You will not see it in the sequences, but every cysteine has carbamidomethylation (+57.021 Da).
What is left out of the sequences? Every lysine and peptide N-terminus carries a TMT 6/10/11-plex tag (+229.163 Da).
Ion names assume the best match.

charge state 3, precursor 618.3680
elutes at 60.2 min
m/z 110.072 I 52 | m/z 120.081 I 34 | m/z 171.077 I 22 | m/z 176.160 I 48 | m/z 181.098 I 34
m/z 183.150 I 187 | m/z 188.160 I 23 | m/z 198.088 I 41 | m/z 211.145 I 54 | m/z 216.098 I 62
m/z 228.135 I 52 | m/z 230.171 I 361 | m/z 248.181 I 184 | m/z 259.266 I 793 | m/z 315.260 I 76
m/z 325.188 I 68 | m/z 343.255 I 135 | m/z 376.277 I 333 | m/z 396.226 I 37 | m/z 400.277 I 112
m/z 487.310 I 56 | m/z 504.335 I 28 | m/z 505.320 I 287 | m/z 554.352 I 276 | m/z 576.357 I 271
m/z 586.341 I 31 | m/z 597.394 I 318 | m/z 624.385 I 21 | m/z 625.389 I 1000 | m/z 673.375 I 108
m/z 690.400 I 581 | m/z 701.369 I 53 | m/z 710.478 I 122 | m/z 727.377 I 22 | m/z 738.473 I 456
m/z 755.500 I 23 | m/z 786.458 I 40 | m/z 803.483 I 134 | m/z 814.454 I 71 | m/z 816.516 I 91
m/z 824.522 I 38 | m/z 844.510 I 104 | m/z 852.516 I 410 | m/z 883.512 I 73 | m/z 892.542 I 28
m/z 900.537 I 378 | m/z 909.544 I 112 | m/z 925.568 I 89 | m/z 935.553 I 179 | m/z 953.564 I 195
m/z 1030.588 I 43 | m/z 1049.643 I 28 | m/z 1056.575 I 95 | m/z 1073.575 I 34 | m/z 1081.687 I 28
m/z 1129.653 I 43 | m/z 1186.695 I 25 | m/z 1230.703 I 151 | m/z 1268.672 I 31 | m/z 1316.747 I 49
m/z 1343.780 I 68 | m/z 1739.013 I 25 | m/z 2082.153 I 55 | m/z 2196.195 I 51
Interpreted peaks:
mz,ion
376.28,y1 +K
505.32,y2 +E
576.36,y3 +A
690.40,y4 +N
803.48,y5 +I
900.54,y6 +P
343.26,b1 +I
400.28,b2 +G
554.35,b4 +PG
625.39,b5 +A
738.47,b6 +I
852.52,b7 +N
953.56,b8 +T
487.31,y2-H2O
673.38,y4-NH3
786.46,y5-NH3
883.51,y6-NH3
935.55,b8-H2O
315.26,a1
597.39,a5
710.48,a6
824.52,a7
925.57,a8
183.15,int PI-CO
198.09,int NT-H2O
211.15,int PI
216.10,int NT
228.14,int IN
325.19,int PIN
396.23,int PINA
230.17,intact tag
Shortlist:
1. IGPGAINTPINAEK [99%]
Chemical formula: C77[13C]8H143N19[15N]2O24; Calculated mass: 1852.0824 Da; Error: -0.1 ppm; Matched intensity: 72%; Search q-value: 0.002; Source protein: Glucose 1-dehydrogenase (gdh, P12310); Taxon: Bacillus subtilis; Cleavage: one end was not made by the enzyme

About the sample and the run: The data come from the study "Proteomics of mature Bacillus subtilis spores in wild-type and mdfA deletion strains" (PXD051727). Taxon: Bacillus subtilis PY79. Digest: trypsin. The mass spectrometer was Orbitrap Fusion.